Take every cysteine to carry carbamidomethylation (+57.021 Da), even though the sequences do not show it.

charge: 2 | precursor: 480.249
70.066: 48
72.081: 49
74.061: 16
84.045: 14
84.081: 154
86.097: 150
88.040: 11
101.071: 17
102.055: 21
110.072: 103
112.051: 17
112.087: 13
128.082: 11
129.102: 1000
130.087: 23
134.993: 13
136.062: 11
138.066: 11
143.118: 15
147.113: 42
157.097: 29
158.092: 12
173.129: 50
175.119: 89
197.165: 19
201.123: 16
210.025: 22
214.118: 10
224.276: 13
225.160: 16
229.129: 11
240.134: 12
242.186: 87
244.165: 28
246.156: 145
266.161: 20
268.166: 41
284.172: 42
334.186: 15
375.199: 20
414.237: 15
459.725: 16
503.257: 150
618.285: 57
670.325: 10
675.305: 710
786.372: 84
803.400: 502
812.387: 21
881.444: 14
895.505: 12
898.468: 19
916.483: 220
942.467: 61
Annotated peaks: [(175.119, "y1"), (246.156, "y2"), (375.199, "y3"), (503.257, "y4"), (618.285, "y5"), (675.305, "y6"), (803.400, "y7"), (157.097, "b1"), (158.092, "y1-NH3"), (229.129, "y2-NH3"), (786.372, "y7-NH3"), (268.166, "b2-NH3"), (129.102, "a1"), (84.045, "imm. E-H2O"), (84.081, "imm. K-NH3"), (86.097, "imm. L/I"), (88.040, "imm. D"), (101.071, "imm. Q"), (102.055, "imm. E"), (112.087, "imm. R-NH3")]
Possible peptides:
1. [Carbamyl]-LKGDQEAR (0.85)
Modified residues: carbamylation on the N-terminus
Chemical formula: C38H66N14O15
Intensity explained: 75%
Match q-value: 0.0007
Observed mass: 958.483 Da

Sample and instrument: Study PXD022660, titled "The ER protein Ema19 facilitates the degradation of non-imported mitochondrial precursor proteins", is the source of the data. The study covers Chlamydomonas reinhardtii and Saccharomyces cerevisiae. The sample: material: cell lysate; medium: full medium with 2% glucose; extract: GFP-Trap co-immunoprecipitation, on-bead tryptic digest. Peptides were generated by digestion with trypsin. Spectra from Q Exactive HF. Fragment m/z values are singly charged equivalents where a charge could be assigned, and as recorded otherwise.